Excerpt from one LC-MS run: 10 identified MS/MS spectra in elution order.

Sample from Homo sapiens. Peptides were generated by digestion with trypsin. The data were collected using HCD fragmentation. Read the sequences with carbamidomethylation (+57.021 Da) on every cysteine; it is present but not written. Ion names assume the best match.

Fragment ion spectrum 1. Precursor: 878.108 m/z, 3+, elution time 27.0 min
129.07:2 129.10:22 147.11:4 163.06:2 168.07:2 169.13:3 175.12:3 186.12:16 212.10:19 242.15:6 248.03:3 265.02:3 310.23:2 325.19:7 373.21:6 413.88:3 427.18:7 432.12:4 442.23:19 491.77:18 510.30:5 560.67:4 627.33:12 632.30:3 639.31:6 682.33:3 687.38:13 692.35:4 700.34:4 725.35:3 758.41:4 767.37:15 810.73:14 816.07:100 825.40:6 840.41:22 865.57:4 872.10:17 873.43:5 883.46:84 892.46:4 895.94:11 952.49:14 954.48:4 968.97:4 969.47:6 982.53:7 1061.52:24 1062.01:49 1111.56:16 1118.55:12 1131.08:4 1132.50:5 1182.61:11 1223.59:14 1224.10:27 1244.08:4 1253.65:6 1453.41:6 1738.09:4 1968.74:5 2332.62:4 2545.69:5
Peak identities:
147.11  y1
373.21  y3
883.46  y7
442.23  y7^2+
982.53  y8
491.77  y8^2+
1111.56  y9
1182.61  y10
1253.65  y11
627.33  y11^2+
840.41  y15^2+
968.97  y17^2+
1061.52  y19^2+
1223.59  y22^2+
816.07  y22^3+
186.12  b2
510.30  b5
952.49  b9
725.35  b14^2+
825.40  b16^2+
129.10  y1-18
895.94  y16-17^2+
872.10  parent-17^3+
212.10  int PN
325.19  int PNI
427.18  int PVDD
639.31  int PNIGQE
969.47  y17^2+ isotope
1062.01  y19^2+ isotope
1224.10  y22^2+ isotope
Proposed peptide: GKPNIGQEQPVDDAAEVPQREPEK with an M+1 precursor [strong]
PTMs: none; Share of listed intensity explained: 77%

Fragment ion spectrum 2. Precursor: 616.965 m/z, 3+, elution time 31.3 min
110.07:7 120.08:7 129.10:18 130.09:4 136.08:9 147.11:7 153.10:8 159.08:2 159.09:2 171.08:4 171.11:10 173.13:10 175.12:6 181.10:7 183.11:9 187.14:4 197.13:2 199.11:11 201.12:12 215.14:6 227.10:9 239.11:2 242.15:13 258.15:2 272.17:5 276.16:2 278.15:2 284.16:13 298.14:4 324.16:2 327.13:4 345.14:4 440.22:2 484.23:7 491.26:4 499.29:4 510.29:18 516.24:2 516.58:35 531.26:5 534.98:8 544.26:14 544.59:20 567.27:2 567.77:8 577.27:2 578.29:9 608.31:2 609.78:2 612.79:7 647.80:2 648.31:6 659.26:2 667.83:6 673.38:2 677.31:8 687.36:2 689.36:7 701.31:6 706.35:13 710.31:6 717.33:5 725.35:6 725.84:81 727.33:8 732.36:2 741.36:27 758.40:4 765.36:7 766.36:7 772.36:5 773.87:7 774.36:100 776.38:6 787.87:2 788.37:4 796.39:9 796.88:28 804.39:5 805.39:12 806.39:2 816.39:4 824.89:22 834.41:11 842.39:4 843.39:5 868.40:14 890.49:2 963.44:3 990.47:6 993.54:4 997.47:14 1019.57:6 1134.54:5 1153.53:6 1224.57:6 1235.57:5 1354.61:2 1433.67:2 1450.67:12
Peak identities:
147.11  y1
276.16  y2
689.36  y5
804.39  y6
990.47  y7
1153.53  y8
577.27  y8^2+
1224.57  y9
612.79  y9^2+
677.31  y10^2+
1450.67  y11
725.84  y11^2+
774.36  y12^2+
516.58  y12^3+
824.89  y13^2+
868.40  y14^2+
201.12  b2
129.10  y1-18
130.09  y1-17
258.15  y2-18
717.33  y11-17^2+
765.36  y12-18^2+
183.11  b2-18
284.16  b3-18
843.39  b14-17^2+
173.13  a2
171.11  int TP-28
181.10  int TP-18
199.11  int TP
227.10  int PE
298.14  int PEA
324.16  int PPE
136.08  immonium Y
159.09  immonium W
Proposed peptide: ISTPPEAYWN(+0.98)REQEK [strong]
PTMs: deamidation on N10; Share of listed intensity explained: 52%

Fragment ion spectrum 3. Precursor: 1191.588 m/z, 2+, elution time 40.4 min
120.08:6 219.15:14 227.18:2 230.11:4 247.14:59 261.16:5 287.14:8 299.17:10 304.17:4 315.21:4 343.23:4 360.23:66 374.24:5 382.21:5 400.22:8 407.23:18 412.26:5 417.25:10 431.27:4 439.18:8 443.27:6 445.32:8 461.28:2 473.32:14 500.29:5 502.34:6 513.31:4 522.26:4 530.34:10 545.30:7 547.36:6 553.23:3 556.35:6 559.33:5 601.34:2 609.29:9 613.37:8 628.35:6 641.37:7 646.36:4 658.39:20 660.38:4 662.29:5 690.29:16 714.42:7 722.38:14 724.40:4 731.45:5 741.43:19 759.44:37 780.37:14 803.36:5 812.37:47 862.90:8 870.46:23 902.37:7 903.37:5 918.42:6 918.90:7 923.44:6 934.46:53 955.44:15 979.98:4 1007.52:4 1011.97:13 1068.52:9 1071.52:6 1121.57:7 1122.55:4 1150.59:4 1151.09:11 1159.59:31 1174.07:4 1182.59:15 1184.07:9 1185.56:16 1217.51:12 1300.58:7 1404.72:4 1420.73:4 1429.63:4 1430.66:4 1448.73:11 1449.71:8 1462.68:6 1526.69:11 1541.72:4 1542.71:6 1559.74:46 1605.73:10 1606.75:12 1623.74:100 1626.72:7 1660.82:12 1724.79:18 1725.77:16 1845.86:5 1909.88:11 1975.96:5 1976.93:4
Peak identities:
407.23  y3
522.26  y4
609.29  y5
722.38  y6
934.46  y8
1071.52  y9
1185.56  y10
1300.58  y11
1429.63  y12
1526.69  y13
1623.74  y14
812.37  y14^2+
1724.79  y15
862.90  y15^2+
1909.88  y17
955.44  y17^2+
1011.97  y18^2+
1068.52  y19^2+
247.14  b2
360.23  b3
473.32  b4
530.34  b5
658.39  b6
759.44  b7
1448.73  b13
1660.82  b15
1975.96  b18
343.23  y3-64
870.46  y8-64
1007.52  y9-64
1121.57  y10-64
1462.68  y13-64
1559.74  y14-64
1605.73  y14-18
780.37  y14-64^2+
803.36  y14-18^2+
918.42  y16-17^2+
923.44  y17-64^2+
641.37  b6-17
741.43  b7-18
979.98  b18-17^2+
219.15  a2
445.32  a4
502.34  a5
731.45  a7
1420.73  a13
1159.59  parent-64^2+
1182.59  parent-18^2+
227.18  int LL
230.11  int QT
261.16  int FL
287.14  int GQT
299.17  int LGQ
374.24  int FLL
400.22  int LGQT
412.26  int LLGQ
431.27  int FLLG
439.18  int PPED
553.23  int PPEDN
690.29  int PPEDNH
120.08  immonium F
1606.75  y14-18 isotope
Proposed peptide: VFLLGQTPPEDNHPDLSDM(+15.99)LK [very strong]
PTMs: oxidation on M19; Share of listed intensity explained: 81%

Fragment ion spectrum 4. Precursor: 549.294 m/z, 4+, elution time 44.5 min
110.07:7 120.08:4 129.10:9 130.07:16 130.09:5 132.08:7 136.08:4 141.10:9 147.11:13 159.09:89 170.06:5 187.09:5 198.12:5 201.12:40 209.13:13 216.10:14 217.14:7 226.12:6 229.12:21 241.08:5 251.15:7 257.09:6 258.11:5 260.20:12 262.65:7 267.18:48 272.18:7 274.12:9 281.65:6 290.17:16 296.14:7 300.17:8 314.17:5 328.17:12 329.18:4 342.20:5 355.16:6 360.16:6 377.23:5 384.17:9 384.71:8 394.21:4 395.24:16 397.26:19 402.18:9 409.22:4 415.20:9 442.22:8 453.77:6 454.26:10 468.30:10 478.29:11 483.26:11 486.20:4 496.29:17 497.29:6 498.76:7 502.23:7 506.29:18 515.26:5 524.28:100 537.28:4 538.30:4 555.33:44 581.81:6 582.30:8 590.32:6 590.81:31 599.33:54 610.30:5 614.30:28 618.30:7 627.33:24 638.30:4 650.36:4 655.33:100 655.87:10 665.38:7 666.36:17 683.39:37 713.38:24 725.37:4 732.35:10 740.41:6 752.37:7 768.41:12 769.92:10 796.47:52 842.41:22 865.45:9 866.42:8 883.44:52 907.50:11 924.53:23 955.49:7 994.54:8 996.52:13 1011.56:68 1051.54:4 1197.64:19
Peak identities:
147.11  y1
260.20  y2
397.26  y3
468.30  y4
555.33  y5
683.39  y6
796.47  y7
924.53  y8
1011.56  y9
506.29  y9^2+
1197.64  y10
599.33  y10^2+
655.87  y11^2+
713.38  y12^2+
769.92  y13^2+
129.10  y1-18
130.09  y1-17
538.30  y5-17
665.38  y6-18
666.36  y6-17
907.50  y8-17
453.77  y8-18^2+
454.26  y8-17^2+
994.54  y9-17
590.32  y10-18^2+
590.81  y10-17^2+
955.49  y16-17^2+
638.30  b5-18
752.37  b6-17
866.42  b7-18
198.12  int PQ-28
201.12  int ID-28
216.10  int SQ
226.12  int PQ
229.12  int ID
251.15  int HL
258.11  int QE
272.18  int IW-28
274.12  int WS
296.14  int SAH
300.17  int IW
342.20  int IDI
355.16  int PQE
360.16  int MID
384.17  int WSQ-18
402.18  int WSQ
409.22  int SAHL
415.20  int DIW
486.20  int PQEM
502.23  int DIWS
110.07  immonium H
159.09  immonium W
Proposed peptide: (+42.01)-KPQEMIDIWSQLQSAHLK [strong]
PTMs: acetylation on the N-terminus; Share of listed intensity explained: 55%

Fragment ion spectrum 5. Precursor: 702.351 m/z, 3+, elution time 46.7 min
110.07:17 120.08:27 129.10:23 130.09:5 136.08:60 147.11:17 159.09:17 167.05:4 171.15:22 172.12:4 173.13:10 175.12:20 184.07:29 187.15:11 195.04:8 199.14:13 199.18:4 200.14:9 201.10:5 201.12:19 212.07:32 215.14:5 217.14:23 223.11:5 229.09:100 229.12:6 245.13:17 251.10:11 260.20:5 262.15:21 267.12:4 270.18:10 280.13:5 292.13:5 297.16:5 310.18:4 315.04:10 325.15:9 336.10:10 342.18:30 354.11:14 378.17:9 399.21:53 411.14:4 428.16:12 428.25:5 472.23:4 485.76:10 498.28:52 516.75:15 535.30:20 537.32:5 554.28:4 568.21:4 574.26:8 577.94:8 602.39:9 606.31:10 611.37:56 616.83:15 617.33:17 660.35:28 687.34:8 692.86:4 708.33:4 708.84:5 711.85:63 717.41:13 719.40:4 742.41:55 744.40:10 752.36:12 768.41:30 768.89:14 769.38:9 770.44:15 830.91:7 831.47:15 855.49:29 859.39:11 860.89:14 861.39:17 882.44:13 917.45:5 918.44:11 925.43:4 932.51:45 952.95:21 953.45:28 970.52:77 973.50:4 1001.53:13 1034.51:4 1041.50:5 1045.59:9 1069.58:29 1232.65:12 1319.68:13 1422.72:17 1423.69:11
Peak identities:
175.12  y1
262.15  y2
399.21  y3
498.28  y4
611.37  y5
742.41  y6
855.49  y7
428.25  y7^2+
970.52  y8
485.76  y8^2+
1069.58  y9
535.30  y9^2+
1232.65  y10
616.83  y10^2+
1319.68  y11
660.35  y11^2+
342.18  int NNI
378.17  int YVD
411.14  int CSY
110.07  immonium H
136.08  immonium Y
617.33  y10^2+ isotope
Proposed peptide: (+42.01)-NKNNICSYVDLMLVHSR [very strong]
PTMs: acetylation on the N-terminus; Share of listed intensity explained: 38%

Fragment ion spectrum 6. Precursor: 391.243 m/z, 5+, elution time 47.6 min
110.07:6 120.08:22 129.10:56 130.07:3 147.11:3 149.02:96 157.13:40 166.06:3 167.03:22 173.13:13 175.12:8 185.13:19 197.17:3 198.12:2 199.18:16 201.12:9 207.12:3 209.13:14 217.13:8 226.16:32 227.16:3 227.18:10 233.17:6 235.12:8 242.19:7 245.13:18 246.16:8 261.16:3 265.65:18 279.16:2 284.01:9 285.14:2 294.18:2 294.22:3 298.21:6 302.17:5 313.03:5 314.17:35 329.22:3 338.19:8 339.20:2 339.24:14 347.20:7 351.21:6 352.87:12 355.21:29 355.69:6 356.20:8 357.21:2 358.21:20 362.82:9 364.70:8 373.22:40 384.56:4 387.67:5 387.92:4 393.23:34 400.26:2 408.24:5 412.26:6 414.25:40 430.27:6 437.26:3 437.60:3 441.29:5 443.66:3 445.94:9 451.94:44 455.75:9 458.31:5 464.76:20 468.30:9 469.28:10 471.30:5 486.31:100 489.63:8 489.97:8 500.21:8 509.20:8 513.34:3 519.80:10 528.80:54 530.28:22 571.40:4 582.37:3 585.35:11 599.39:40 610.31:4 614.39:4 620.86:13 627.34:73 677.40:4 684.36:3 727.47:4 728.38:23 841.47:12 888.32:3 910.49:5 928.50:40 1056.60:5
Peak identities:
175.12  y1
246.16  y2
393.23  y3
530.28  y4
265.65  y4^2+
627.34  y5
314.17  y5^2+
728.38  y6
364.70  y6^2+
841.47  y7
928.50  y8
464.76  y8^2+
1056.60  y9
528.80  y9^2+
352.87  y9^3+
585.35  y10^2+
620.86  y11^2+
414.25  y11^3+
677.40  y12^2+
451.94  y12^3+
489.63  y13^3+
226.16  b2
373.22  b3
486.31  b4
599.39  b5
610.31  y5-17
355.69  y6-18^2+
910.49  y8-18
455.75  y8-18^2+
519.80  y9-18^2+
209.13  b2-17
355.21  b3-18
356.20  b3-17
468.30  b4-18
469.28  b4-17
582.37  b5-17
458.31  a4
157.13  int LA-28
173.13  int SL-28
185.13  int LA
199.18  int LL-28
201.12  int SL
207.12  int PH-28
217.13  int PF-28
227.18  int LL
233.17  int FL-28
235.12  int PH
242.19  int IK
245.13  int PF
261.16  int FL
285.14  int HF
298.21  int LLA
302.17  int SLT
329.22  int IKS
358.21  int PFL
400.26  int AIKS
430.27  int KSLT
471.30  int PFLL
110.07  immonium H
120.08  immonium F
489.97  y13^3+ isotope
Proposed peptide: KPFLLLAIKSLTPHFAR [very strong]
PTMs: none; Share of listed intensity explained: 76%

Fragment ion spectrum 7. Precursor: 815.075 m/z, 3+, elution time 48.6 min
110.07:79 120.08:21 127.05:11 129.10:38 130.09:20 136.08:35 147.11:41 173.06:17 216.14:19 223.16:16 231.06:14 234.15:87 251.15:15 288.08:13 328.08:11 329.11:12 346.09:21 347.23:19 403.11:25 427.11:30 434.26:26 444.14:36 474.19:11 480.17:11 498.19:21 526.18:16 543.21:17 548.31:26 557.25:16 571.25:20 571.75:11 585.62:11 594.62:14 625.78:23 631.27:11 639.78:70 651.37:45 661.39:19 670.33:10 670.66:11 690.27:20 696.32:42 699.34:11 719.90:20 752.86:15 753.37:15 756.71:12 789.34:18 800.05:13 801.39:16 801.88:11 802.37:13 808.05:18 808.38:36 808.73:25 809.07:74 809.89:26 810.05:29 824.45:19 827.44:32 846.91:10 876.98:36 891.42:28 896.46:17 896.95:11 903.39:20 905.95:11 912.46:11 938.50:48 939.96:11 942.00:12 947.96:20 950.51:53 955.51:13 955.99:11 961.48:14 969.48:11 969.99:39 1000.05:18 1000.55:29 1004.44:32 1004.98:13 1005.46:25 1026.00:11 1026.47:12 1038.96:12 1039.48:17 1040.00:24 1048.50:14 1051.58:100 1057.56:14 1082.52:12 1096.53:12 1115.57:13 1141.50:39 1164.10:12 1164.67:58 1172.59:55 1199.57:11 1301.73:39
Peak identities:
147.11  y1
234.15  y2
347.23  y3
434.26  y4
548.31  y5
661.39  y6
824.45  y7
938.50  y8
1051.58  y9
1164.67  y10
1301.73  y11
651.37  y11^2+
719.90  y12^2+
827.44  y14^2+
876.98  y15^2+
950.51  y16^2+
1000.05  y17^2+
1057.56  y18^2+
1172.59  y20^2+
129.10  y1-18
130.09  y1-17
216.14  y2-18
942.00  y16-17^2+
427.11  b4-18
526.18  b5-18
631.27  b11-18^2+
1040.00  b18-18^2+
1096.53  b19-18^2+
809.07  parent-18^3+
223.16  int HI-28
231.06  int DD
251.15  int HI
346.09  int DDD
110.07  immonium H
120.08  immonium F
136.08  immonium Y
1000.55  y17^2+ isotope
Proposed peptide: (+42.01)-GDDDVFVNTHHILNYLNSLSK [strong]
PTMs: acetylation on the N-terminus; Share of listed intensity explained: 52%

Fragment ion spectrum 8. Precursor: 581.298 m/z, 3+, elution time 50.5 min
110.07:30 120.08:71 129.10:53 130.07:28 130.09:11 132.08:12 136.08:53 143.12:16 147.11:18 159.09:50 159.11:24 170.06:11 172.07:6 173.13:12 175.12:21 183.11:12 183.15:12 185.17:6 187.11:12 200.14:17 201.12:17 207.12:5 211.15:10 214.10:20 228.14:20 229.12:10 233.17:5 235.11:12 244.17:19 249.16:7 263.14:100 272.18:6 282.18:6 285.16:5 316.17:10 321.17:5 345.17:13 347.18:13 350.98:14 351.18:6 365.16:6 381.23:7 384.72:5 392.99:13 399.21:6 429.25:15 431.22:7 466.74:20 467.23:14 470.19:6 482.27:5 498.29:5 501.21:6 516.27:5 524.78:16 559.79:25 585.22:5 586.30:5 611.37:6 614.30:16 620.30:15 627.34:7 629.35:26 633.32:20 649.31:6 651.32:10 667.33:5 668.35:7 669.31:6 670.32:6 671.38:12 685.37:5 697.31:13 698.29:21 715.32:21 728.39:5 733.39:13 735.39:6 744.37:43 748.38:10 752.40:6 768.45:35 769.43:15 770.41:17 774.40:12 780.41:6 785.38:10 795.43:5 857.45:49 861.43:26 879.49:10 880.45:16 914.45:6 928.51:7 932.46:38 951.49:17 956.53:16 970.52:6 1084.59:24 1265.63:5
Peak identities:
147.11  y1
244.17  y2
381.23  y3
482.27  y4
629.35  y5
744.37  y6
857.45  y7
956.53  y8
1084.59  y10
685.37  y13^2+
715.32  b6
129.10  y1-18
130.09  y1-17
470.19  b3-18
697.31  b6-18
698.29  b6-17
345.17  a2
228.14  int GIG
501.21  int DFTH
110.07  immonium H
120.08  immonium F
159.09  immonium W
Proposed peptide: WWN(+0.98)GIGAVLDFTHPK [strong]; or WWNGIGAVLDFTHPK with an M+1 precursor [very weak]
PTMs: deamidation on N3; Share of listed intensity explained: 34%

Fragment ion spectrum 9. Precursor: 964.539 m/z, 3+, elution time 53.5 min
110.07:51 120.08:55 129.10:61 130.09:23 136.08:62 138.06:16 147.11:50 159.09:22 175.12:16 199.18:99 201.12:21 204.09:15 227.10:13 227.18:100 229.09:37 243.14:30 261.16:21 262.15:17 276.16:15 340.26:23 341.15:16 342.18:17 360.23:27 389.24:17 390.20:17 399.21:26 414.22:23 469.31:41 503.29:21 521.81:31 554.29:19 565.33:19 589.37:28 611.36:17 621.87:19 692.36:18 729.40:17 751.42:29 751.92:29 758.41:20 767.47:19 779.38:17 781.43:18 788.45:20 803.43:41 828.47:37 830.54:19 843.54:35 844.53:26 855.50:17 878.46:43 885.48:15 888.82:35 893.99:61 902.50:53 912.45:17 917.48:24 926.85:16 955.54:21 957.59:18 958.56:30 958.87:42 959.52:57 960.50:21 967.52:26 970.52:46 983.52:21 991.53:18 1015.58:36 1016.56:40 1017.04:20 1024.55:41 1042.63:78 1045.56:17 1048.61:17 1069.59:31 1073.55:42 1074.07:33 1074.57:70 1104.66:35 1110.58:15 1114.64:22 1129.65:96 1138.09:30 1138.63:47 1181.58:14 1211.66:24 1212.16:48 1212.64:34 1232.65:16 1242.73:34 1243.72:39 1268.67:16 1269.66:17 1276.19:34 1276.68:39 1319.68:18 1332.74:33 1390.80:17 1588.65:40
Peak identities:
147.11  y1
276.16  y2
389.24  y3
589.37  y5
830.54  y7
1042.63  y9
521.81  y9^2+
1129.65  y10
565.33  y10^2+
1242.73  y11
621.87  y11^2+
893.99  y16^2+
967.52  y17^2+
1024.55  y18^2+
1074.07  y19^2+
1211.66  y21^2+
1276.19  y22^2+
1332.74  y23^2+
888.82  y23^3+
227.18  b2
340.26  b3
469.31  b4
843.54  b7
957.59  b8
1104.66  b9
751.42  b13^2+
129.10  y1-18
130.09  y1-17
885.48  y16-17^2+
199.18  a2
341.15  int PEN
503.29  int IIEF
120.08  immonium F
751.92  b13^2+ isotope
1074.57  y19^2+ isotope
1212.16  y21^2+ isotope
Proposed peptide: LIIEFKVNFPENGFLSPDKLSLLEK with an M+1 precursor [strong]
PTMs: none; Share of listed intensity explained: 45%

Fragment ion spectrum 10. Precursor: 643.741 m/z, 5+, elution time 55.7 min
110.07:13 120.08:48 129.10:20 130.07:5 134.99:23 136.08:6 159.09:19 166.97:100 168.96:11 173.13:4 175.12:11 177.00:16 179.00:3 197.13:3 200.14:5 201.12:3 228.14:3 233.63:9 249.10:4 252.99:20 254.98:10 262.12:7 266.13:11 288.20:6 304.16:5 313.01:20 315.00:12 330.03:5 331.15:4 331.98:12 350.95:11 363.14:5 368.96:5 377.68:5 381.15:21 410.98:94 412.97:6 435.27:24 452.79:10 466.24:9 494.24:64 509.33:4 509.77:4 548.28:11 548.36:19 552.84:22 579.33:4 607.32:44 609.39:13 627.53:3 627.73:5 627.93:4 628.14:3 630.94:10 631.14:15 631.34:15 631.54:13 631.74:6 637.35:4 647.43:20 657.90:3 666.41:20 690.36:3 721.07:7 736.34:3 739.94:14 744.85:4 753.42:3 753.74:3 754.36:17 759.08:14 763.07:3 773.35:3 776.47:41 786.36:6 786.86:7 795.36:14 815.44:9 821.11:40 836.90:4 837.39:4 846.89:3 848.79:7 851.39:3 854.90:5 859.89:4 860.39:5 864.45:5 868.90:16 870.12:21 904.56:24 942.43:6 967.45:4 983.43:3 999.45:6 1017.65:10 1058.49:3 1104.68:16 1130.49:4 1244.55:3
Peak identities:
175.12  y1
288.20  y2
435.27  y3
548.36  y4
647.43  y5
776.47  y6
904.56  y7
452.79  y7^2+
1017.65  y8
509.33  y8^2+
1104.68  y9
552.84  y9^2+
609.39  y10^2+
666.41  y11^2+
739.94  y12^2+
721.07  y17^3+
759.08  y18^3+
821.11  y19^3+
870.12  y20^3+
266.13  b2
381.15  b3
494.24  b4
607.32  b5
304.16  b5^2+
754.36  b6
377.68  b6^2+
744.85  b11^2+
795.36  b12^2+
868.90  b13^2+
942.43  b14^2+
999.45  b15^2+
657.90  y11-17^2+
249.10  b2-17
363.14  b3-18
690.36  b6-64
786.36  b12-18^2+
859.89  b13-18^2+
860.39  b13-17^2+
466.24  a4
579.33  a5
630.94  parent-64^5+
173.13  int LS-28
200.14  int NL-28
201.12  int LS
228.14  int NL
262.12  int FN
110.07  immonium H
120.08  immonium F
136.08  immonium Y
159.09  immonium W
631.14  parent-64^5+ isotope
631.34  parent-64^5+ 2nd isotope
631.54  parent-64^5+ 3rd isotope
786.86  b12-18^2+ isotope
Proposed peptide: HQDILM(+15.99)WNYRDTFFNLSLKEVLFLR [strong]
PTMs: oxidation on M6; Share of listed intensity explained: 60%